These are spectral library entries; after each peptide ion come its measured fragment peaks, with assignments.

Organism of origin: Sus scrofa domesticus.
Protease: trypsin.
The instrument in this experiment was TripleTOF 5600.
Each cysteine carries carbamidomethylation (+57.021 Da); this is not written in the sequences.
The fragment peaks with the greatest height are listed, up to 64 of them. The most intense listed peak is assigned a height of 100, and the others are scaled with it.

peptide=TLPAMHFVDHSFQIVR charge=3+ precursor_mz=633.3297
- MZ=110.071 y=2 assignment=imm H
- MZ=117.101 y=2
- MZ=120.080 y=2 assignment=imm F
- MZ=136.076 y=1
- MZ=169.097 y=2
- MZ=175.120 y=2 assignment=y_1
- MZ=187.144 y=15 assignment=a_2
- MZ=194.082 y=2
- MZ=200.142 y=2
- MZ=211.109 y=4
- MZ=215.139 y=4 assignment=b_2
- MZ=228.135 y=10
- MZ=230.098 y=2
- MZ=257.139 y=3
- MZ=258.090 y=4
- MZ=269.110 y=1
- MZ=285.138 y=1
- MZ=368.141 y=1
- MZ=371.173 y=3
- MZ=409.200 y=3
- MZ=416.170 y=2
- MZ=437.193 y=3
- MZ=468.212 y=1
- MZ=471.215 y=1
- MZ=499.227 y=1 assignment=int(HFVD)
- MZ=501.263 y=2 assignment=y_8(2+)
- MZ=515.333 y=3 assignment=y_4
- MZ=519.737 y=29
- MZ=521.228 y=3
- MZ=555.948 y=3
- MZ=556.276 y=4
- MZ=574.765 y=1
- MZ=584.263 y=2 assignment=int(PAMHF)
- MZ=630.267 y=1
- MZ=662.398 y=5 assignment=y_5
- MZ=668.297 y=9
- MZ=683.334 y=2 assignment=b_12-H2O(2+)
- MZ=730.357 y=2
- MZ=749.428 y=9 assignment=y_6
- MZ=753.394 y=2
- MZ=781.381 y=12
- MZ=793.899 y=3 assignment=y_13(2+)
- MZ=798.370 y=4
- MZ=852.455 y=1
- MZ=886.488 y=9 assignment=y_7
- MZ=935.418 y=1
- MZ=941.410 y=12
- MZ=942.556 y=1
- MZ=947.454 y=3
- MZ=967.500 y=2
- MZ=1001.522 y=7 assignment=y_8
- MZ=1021.421 y=3
- MZ=1038.463 y=100
- MZ=1081.554 y=1
- MZ=1100.584 y=7 assignment=y_9
- MZ=1149.501 y=2
- MZ=1247.647 y=3
- MZ=1247.652 y=8 assignment=y_10
- MZ=1384.704 y=1
- MZ=1384.716 y=5 assignment=y_11
- MZ=1515.762 y=3 assignment=y_12
- MZ=1665.838 y=2 assignment=y_14-H2O
- MZ=1683.841 y=30 assignment=y_14
- MZ=1683.847 y=19
Estimated confidence: 99%

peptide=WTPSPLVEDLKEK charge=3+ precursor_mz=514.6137
- MZ=110.071 y=6
- MZ=129.100 y=5
- MZ=130.064 y=12
- MZ=136.075 y=5
- MZ=157.098 y=6
- MZ=183.150 y=8
- MZ=185.094 y=5
- MZ=209.102 y=8
- MZ=211.143 y=5
- MZ=240.172 y=6
- MZ=242.129 y=7
- MZ=243.123 y=8
- MZ=260.139 y=15 assignment=a_2
- MZ=268.167 y=11
- MZ=271.107 y=22
- MZ=285.193 y=31
- MZ=288.135 y=18 assignment=b_2
- MZ=338.154 y=5
- MZ=344.144 y=5 assignment=int(VED)
- MZ=359.176 y=8
- MZ=360.188 y=12
- MZ=368.228 y=5
- MZ=382.251 y=6
- MZ=385.253 y=10
- MZ=386.263 y=7
- MZ=395.213 y=13
- MZ=398.275 y=11
- MZ=458.259 y=8
- MZ=493.306 y=19
- MZ=494.274 y=5
- MZ=499.299 y=18
- MZ=506.296 y=11
- MZ=517.332 y=8 assignment=y_4
- MZ=550.338 y=6
- MZ=564.321 y=7
- MZ=579.322 y=9 assignment=y_10(2+)
- MZ=584.227 y=5
- MZ=595.316 y=22
- MZ=617.822 y=10
- MZ=618.312 y=6
- MZ=618.840 y=6 assignment=y_11-H2O(2+)
- MZ=630.338 y=35
- MZ=631.345 y=39
- MZ=648.860 y=7
- MZ=663.419 y=7
- MZ=677.402 y=5
- MZ=708.404 y=16
- MZ=715.384 y=5
- MZ=743.424 y=69
- MZ=744.425 y=100
- MZ=761.406 y=22 assignment=y_6
- MZ=818.432 y=5
- MZ=860.478 y=23 assignment=y_7
- MZ=897.496 y=12
- MZ=915.550 y=6
- MZ=973.553 y=8 assignment=y_8
- MZ=1028.068 y=13
- MZ=1070.612 y=53 assignment=y_9
- MZ=1157.650 y=7 assignment=y_10
- MZ=1241.663 y=9
- MZ=1254.698 y=48 assignment=y_11
- MZ=1355.758 y=5 assignment=y_12
- MZ=1524.802 y=12
- MZ=1541.857 y=11
Estimated confidence: 99%

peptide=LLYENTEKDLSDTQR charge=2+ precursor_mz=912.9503
- MZ=126.054 y=16
- MZ=129.101 y=17
- MZ=136.073 y=28 assignment=imm Y
- MZ=138.053 y=20
- MZ=175.123 y=8
- MZ=186.077 y=14
- MZ=199.109 y=8
- MZ=199.183 y=25 assignment=a_2
- MZ=202.091 y=8
- MZ=204.087 y=44
- MZ=227.174 y=25 assignment=b_2
- MZ=244.093 y=8 assignment=int(EN)
- MZ=293.108 y=17
- MZ=345.218 y=14
- MZ=360.195 y=8
- MZ=390.243 y=11 assignment=b_3
- MZ=404.223 y=71 assignment=y_3
- MZ=406.191 y=8
- MZ=407.154 y=11 assignment=int(YEN)
- MZ=430.243 y=6
- MZ=440.212 y=8
- MZ=491.196 y=8
- MZ=519.261 y=45 assignment=y_4
- MZ=588.264 y=11 assignment=y_5-H2O
- MZ=606.278 y=20 assignment=y_5
- MZ=619.239 y=8
- MZ=633.321 y=8 assignment=b_5
- MZ=634.185 y=19
- MZ=653.807 y=17 assignment=y_11(2+)
- MZ=718.333 y=20 assignment=y_12(2+)
- MZ=718.854 y=11
- MZ=719.365 y=90 assignment=y_6
- MZ=799.871 y=74 assignment=y_13(2+)
- MZ=834.392 y=100 assignment=y_7
- MZ=846.380 y=17 assignment=b_7-NH3
- MZ=847.883 y=11 assignment=y_14-NH3(2+)
- MZ=856.410 y=25 assignment=y_14(2+)
- MZ=863.418 y=8 assignment=b_7
- MZ=962.481 y=86 assignment=y_8
- MZ=972.503 y=8
- MZ=1030.452 y=8
- MZ=1073.539 y=12 assignment=y_9-H2O
- MZ=1081.513 y=8
- MZ=1085.616 y=14
- MZ=1086.641 y=20
- MZ=1091.528 y=88 assignment=y_9
- MZ=1106.542 y=9 assignment=b_9
- MZ=1106.615 y=11
- MZ=1192.571 y=61 assignment=y_10
- MZ=1196.134 y=11
- MZ=1219.634 y=11 assignment=b_10
- MZ=1240.676 y=11
- MZ=1288.665 y=9 assignment=b_11-H2O
- MZ=1289.599 y=33 assignment=y_11-NH3
- MZ=1306.623 y=92 assignment=y_11
- MZ=1307.606 y=11
- MZ=1358.705 y=20
- MZ=1417.645 y=19 assignment=y_12-H2O
- MZ=1421.672 y=31 assignment=b_12
- MZ=1433.667 y=8
- MZ=1435.663 y=50 assignment=y_12
- MZ=1459.748 y=11
- MZ=1460.229 y=8
- MZ=1806.886 y=27
Estimated confidence: 99%

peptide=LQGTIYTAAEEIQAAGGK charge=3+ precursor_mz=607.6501
- MZ=102.057 y=12
- MZ=120.081 y=15
- MZ=136.074 y=42 assignment=imm Y
- MZ=201.091 y=12
- MZ=212.105 y=12
- MZ=217.081 y=17
- MZ=225.124 y=12 assignment=b_2-NH3
- MZ=230.149 y=19
- MZ=241.090 y=12
- MZ=242.149 y=29 assignment=b_2
- MZ=261.157 y=52 assignment=y_3
- MZ=294.148 y=20
- MZ=330.131 y=14 assignment=int(AEE)
- MZ=332.194 y=41 assignment=y_4
- MZ=340.172 y=17
- MZ=343.233 y=12
- MZ=353.185 y=22
- MZ=369.207 y=12
- MZ=403.228 y=55 assignment=y_5
- MZ=415.721 y=31
- MZ=454.209 y=17
- MZ=458.257 y=12
- MZ=490.304 y=17
- MZ=495.276 y=20
- MZ=513.289 y=24
- MZ=514.268 y=35 assignment=y_6-NH3
- MZ=531.293 y=69 assignment=y_6
- MZ=546.264 y=15
- MZ=554.307 y=20
- MZ=571.272 y=15
- MZ=601.279 y=15
- MZ=603.290 y=12
- MZ=604.336 y=12
- MZ=644.372 y=70 assignment=y_7
- MZ=645.393 y=15
- MZ=668.333 y=24
- MZ=730.421 y=18
- MZ=740.479 y=20
- MZ=741.393 y=20
- MZ=742.357 y=14
- MZ=755.394 y=21 assignment=y_8-H2O
- MZ=759.400 y=36 assignment=b_7-H2O
- MZ=766.421 y=15
- MZ=773.412 y=70 assignment=y_8
- MZ=777.433 y=15
- MZ=781.427 y=23
- MZ=783.468 y=22
- MZ=788.367 y=14
- MZ=830.444 y=17 assignment=b_8-H2O
- MZ=832.461 y=12
- MZ=848.446 y=25 assignment=b_8
- MZ=854.510 y=22
- MZ=884.465 y=15 assignment=y_9-H2O
- MZ=896.455 y=27
- MZ=902.453 y=100 assignment=y_9
- MZ=919.496 y=34 assignment=b_9
- MZ=973.470 y=22
- MZ=973.526 y=20
- MZ=974.498 y=17
- MZ=1025.527 y=26
- MZ=1038.606 y=15
- MZ=1040.329 y=53
- MZ=1044.546 y=17 assignment=y_11
- MZ=1048.532 y=25 assignment=b_10
Estimated confidence: 99%